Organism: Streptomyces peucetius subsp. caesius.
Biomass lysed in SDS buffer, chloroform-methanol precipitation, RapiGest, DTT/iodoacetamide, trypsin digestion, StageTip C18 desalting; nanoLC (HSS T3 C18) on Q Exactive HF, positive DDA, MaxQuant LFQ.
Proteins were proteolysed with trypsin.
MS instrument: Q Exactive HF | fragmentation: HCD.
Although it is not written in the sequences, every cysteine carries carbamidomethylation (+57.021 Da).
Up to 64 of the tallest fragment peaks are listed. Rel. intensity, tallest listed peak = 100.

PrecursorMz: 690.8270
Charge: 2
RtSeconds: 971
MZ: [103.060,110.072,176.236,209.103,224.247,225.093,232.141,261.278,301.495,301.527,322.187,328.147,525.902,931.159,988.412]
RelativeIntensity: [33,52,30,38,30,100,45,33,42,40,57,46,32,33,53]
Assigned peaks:
y2	232.141
y9	988.412
b3	322.187
imm. H	110.072
Plausible peptides:
- AIHAHCTGSVDGR: very likely
Precursor error: +2.2 ppm; Cleavages seen: 3 of 12; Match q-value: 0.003